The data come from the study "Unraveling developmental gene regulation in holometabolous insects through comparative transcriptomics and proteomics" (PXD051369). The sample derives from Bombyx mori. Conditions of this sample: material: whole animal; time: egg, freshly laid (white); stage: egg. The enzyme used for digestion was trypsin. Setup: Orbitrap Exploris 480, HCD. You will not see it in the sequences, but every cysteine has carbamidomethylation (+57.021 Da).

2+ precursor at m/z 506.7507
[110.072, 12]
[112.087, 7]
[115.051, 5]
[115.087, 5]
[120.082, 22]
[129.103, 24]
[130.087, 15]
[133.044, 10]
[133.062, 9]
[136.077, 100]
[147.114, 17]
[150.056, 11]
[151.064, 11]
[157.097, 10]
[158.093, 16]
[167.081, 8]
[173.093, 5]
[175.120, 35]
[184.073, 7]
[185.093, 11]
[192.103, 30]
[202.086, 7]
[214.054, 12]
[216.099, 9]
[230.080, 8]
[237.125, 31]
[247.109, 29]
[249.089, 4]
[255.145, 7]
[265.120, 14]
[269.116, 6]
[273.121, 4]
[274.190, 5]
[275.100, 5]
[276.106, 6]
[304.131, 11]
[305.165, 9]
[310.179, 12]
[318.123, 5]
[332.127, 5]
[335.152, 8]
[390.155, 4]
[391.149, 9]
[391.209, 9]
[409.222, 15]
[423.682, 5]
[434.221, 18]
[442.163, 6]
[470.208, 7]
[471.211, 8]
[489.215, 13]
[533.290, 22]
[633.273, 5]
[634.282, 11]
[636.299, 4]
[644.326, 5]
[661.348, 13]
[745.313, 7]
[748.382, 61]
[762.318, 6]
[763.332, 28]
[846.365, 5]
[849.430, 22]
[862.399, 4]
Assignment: YTSQVVCR - near certain
Modifications: only the fixed ones | Elemental formula: C42H69N13O14S | Monoisotopic mass: 1011.4808 Da | Share of listed intensity explained: 48% | Bonds covered: 7 of 7 | Organism: Bombyx mori | Measured neutral mass: 1011.487 Da | Order not shown by the fragments: none
Marked peaks:
[110.072, 12] = none
[112.087, 7] = R-NH3 immonium
[115.051, 5] = none
[115.087, 5] = none
[120.082, 22] = none
[129.103, 24] = none
[130.087, 15] = none
[133.044, 10] = C(cam) immonium
[133.062, 9] = none
[136.077, 100] = Y immonium
[147.114, 17] = none
[150.056, 11] = none
[151.064, 11] = none
[157.097, 10] = none
[158.093, 16] = y1-NH3
[167.081, 8] = none
[173.093, 5] = none
[175.120, 35] = y1
[184.073, 7] = none
[185.093, 11] = none
[192.103, 30] = none
[202.086, 7] = none
[214.054, 12] = none
[216.099, 9] = internal-SQ
[230.080, 8] = none
[237.125, 31] = a2
[247.109, 29] = b2-H2O
[249.089, 4] = none
[255.145, 7] = none
[265.120, 14] = b2
[269.116, 6] = none
[273.121, 4] = none
[274.190, 5] = none
[275.100, 5] = none
[276.106, 6] = none
[304.131, 11] = none
[305.165, 9] = none
[310.179, 12] = none
[318.123, 5] = y2-NH3
[332.127, 5] = none
[335.152, 8] = y2
[390.155, 4] = none
[391.149, 9] = none
[391.209, 9] = none
[409.222, 15] = none
[423.682, 5] = none
[434.221, 18] = y3
[442.163, 6] = none
[470.208, 7] = none
[471.211, 8] = none
[489.215, 13] = none
[533.290, 22] = y4
[633.273, 5] = none
[634.282, 11] = none
[636.299, 4] = none
[644.326, 5] = y5-NH3
[661.348, 13] = y5
[745.313, 7] = none
[748.382, 61] = y6
[762.318, 6] = none
[763.332, 28] = none
[846.365, 5] = none
[849.430, 22] = y7
[862.399, 4] = none